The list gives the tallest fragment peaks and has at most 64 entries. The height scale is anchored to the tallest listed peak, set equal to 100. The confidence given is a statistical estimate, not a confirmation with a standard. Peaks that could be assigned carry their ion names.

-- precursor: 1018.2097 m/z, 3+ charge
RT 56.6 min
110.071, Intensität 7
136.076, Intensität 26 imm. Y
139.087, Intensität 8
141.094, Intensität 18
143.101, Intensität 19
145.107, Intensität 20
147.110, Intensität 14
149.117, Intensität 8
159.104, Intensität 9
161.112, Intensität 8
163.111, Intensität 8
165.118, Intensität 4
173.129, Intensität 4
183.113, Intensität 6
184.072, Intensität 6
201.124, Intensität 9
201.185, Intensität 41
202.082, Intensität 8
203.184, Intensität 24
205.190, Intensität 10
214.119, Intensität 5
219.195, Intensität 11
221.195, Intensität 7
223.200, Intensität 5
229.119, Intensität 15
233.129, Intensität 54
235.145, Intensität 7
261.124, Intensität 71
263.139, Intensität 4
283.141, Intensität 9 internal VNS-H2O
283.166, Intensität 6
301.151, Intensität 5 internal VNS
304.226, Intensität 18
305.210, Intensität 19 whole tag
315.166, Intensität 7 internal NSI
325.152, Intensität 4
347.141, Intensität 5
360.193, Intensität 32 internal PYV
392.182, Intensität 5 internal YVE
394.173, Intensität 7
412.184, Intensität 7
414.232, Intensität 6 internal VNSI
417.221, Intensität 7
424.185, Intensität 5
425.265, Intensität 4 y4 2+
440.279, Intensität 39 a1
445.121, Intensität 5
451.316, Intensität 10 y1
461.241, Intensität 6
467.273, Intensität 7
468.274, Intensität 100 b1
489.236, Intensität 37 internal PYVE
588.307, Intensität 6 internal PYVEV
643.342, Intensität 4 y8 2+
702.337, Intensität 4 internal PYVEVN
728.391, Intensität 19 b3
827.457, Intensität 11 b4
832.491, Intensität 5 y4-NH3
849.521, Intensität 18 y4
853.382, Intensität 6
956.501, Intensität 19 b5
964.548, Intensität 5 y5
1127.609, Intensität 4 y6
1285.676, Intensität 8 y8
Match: [iTRAQ8plex]-YPYVEVNSILGIDSAYDQNRK[iTRAQ8plex]
Confidence: very likely, 90%
Next best: none
Modified residues: an iTRAQ 8-plex tag on the N-terminus and an iTRAQ 8-plex tag on K21; Precursor mass error: -1.8 ppm; Share of listed intensity explained: 45%; Cleavages seen: 9 of 20; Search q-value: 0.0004; Residues whose order the peaks leave open: P2-Y3, V6-D13, S14-A15, Q18-R20

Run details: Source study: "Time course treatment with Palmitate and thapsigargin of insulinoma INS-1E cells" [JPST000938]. Source organism: Rattus rattus. Enzyme used for proteolysis: trypsin. Fragmentation: HCD; instrument: LTQ Orbitrap Velos.